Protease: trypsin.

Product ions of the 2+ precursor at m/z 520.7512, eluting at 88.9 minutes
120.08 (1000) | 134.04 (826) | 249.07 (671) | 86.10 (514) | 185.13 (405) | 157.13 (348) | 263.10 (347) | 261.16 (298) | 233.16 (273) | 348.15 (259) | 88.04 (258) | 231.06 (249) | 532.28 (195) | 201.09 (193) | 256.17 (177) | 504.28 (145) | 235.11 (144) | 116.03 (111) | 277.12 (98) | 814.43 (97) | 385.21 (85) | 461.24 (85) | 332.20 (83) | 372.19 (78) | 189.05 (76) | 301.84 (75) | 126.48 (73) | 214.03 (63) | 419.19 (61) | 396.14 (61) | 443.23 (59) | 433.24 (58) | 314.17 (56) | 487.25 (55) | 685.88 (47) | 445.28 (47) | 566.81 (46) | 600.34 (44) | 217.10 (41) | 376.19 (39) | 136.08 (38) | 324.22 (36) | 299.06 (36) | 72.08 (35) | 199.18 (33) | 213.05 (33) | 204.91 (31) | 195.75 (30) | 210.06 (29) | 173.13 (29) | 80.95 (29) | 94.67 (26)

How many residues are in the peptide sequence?
Peptide length = 9 residues.

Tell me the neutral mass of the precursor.
A neutral mass of 1039.488 Da follows from (m/z − 1.00728) × 2.

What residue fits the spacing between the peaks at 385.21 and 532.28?
The peaks are 147.07 apart, matching phenylalanine (F) with residue mass 147.07.

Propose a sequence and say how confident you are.
#1 ALAEFLFDD	near certain, 99%

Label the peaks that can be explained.
ion	m/z
imm(L/I)	86.10
imm(D)	88.04
y1-H2O	116.03
imm(F)	120.08
y1	134.04
a2	157.13
b2	185.13
int(AE)	201.09
y2-H2O	231.06
int(FL-CO)	233.16
int(FD-CO)	235.11
y2	249.07
b3	256.17
int(FL)	261.16
int(FD)	263.10
int(EF)	277.12
int(LAE)	314.17
int(AEF)	348.15
int(LFD)	376.19
b4	385.21
y3	396.14
int(LAEF)	461.24
a5	504.28
b5	532.28